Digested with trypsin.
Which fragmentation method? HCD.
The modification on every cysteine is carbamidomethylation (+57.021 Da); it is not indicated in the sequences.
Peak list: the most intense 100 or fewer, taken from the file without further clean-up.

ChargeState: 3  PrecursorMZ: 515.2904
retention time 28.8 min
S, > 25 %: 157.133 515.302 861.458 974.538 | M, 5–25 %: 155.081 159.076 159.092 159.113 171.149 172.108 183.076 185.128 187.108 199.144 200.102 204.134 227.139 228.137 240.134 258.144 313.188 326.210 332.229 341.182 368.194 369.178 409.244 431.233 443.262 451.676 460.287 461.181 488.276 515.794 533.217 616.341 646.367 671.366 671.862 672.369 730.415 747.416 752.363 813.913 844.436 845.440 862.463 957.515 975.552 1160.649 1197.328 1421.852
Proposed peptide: ALQASVLNTWQGKK
ID confidence: very high
Modifications: none; Elemental formula: C69H114N20O20; Calculated monoisotopic mass: 1542.8518 Da; Error: -1.6 ppm; Matched intensity: 67%; Observed mass: 1542.849 Da; Order not shown by the fragments: A1-L2, S5-V6, G12-K14
Labelled peaks: a2 157.133 | AS internal 159.076 | W immonium 159.092 | SV-CO internal 159.113 | QA-CO internal 172.108 | b2 185.128 | SV internal 187.108 | QA internal 200.102 | ASV-H2O internal 240.134 | ASV internal 258.144 | b3 313.188 | y3 332.229 | y7++ 431.233 | y4-NH3 443.262 | y4 460.287 | y11++ 616.341 | y5 646.367 | y12-H2O++ 671.366 | y12-H2O++ iso1 671.862 | y12-H2O++ iso2 672.369 | y6 747.416 | y7-NH3 844.436 | y7-NH3 iso1 845.440 | y7 861.458 | y7 iso1 862.463 | y8-NH3 957.515 | y8 974.538 | y10 1160.649